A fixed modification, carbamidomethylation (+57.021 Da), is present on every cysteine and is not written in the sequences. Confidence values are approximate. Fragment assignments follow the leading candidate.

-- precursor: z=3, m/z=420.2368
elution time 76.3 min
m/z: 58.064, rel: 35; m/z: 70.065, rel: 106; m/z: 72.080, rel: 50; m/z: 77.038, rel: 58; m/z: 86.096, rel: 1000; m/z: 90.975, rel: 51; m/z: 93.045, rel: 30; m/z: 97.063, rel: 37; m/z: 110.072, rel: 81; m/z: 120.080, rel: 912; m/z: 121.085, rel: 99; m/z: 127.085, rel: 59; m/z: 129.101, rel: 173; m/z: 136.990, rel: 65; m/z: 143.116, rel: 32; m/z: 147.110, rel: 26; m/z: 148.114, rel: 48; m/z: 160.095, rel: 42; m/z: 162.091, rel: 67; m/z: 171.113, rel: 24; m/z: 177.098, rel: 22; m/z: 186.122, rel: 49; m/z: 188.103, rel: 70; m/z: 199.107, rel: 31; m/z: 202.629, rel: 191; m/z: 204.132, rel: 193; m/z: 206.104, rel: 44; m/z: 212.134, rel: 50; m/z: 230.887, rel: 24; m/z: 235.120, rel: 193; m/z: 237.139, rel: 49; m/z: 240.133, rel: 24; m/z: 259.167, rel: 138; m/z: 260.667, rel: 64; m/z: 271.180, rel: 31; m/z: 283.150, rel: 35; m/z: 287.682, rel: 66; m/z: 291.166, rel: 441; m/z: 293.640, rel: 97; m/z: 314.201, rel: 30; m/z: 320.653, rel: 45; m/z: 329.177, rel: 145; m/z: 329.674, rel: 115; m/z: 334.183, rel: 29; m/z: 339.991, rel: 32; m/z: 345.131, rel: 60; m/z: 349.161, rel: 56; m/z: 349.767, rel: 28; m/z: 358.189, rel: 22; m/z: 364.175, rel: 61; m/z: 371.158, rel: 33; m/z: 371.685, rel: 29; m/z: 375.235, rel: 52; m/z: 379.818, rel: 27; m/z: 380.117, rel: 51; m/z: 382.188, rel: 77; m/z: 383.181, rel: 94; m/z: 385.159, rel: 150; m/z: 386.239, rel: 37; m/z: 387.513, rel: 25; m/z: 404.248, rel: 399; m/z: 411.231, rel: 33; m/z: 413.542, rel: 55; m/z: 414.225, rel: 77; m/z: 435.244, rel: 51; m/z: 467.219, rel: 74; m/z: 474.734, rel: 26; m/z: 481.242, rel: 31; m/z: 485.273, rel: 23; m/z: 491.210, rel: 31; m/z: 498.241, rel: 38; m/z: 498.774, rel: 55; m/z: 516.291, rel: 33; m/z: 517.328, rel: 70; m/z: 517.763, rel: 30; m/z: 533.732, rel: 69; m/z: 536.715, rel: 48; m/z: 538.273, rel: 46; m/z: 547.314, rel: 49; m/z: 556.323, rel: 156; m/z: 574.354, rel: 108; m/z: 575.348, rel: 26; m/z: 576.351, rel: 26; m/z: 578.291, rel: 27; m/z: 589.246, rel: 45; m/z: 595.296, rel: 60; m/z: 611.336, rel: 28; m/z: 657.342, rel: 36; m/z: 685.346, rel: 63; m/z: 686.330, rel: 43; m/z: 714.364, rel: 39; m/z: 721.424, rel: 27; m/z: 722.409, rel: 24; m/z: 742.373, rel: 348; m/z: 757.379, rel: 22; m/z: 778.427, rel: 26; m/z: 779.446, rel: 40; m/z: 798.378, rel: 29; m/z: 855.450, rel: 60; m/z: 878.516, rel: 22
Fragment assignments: y2 = 204.132, y3 = 291.166, y4 = 404.248, y4^2 = 202.629, y5 = 517.328, y5^2 = 259.167, y6 = 574.354, y6^2 = 287.682, y7 = 721.424, y11^2 = 556.323, b3 = 382.188, b5 = 538.273, b6 = 685.346, b7 = 742.373, b7^2 = 371.685, b8 = 855.450, y1-H2O = 129.101, y2-H2O = 186.122, y4-H2O = 386.239, y11-H2O^2 = 547.314, b3-H2O = 364.175, prec-H2O^3 = 414.225, int. GI-CO = 143.116, int. GI = 171.113, int. PH = 235.120, int. PHVGFG = 595.296, P immonium = 70.065, V immonium = 72.080, L/I immonium = 86.096, H immonium = 110.072, F immonium = 120.080, F immonium isotope = 121.085
Interpretation: FPHVGFGILSGK (confidence 99%)
Modified residues: none
Calculated monoisotopic mass: 1257.6870 Da
Precursor mass error: +1.3 ppm
Backbone bonds with an ion: 8 of 11
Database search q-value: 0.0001
Source protein: Cobalamin import ATP-binding protein BtuD (znuC, I3R776)
Protein positions: 125-136
Measured neutral mass: 1257.689 Da

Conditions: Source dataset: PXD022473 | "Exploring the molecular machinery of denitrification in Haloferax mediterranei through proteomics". Sample: Haloferax mediterranei ATCC 33500. Membrane pellet solubilised with Triton X-100, enriched by DEAE-Sepharose then Q-Sepharose; TCA precipitation, reduction, alkylation, trypsin in-solution digestion, C18 desalting; Agilent 1290 LC with AdvanceBio peptide mapping column, 6550 QTOF, positive ESI, Auto MS/MS top 20. The sample: strain: R-4 (ATCC 33500); material: membrane fraction (detergent micelles); genotype: wild type; treatment: anaerobic with 50 mM nitrate (denitrifying); time: 6 days anaerobic incubation; medium: 20% salt water with 0.5% yeast extract; extract: Triton X-100 solubilised membrane proteins; method: reversed-phase peptide LC, positive ESI QTOF, Auto MS/MS. Cleavage enzyme: trypsin. The spectra were recorded with CID fragmentation.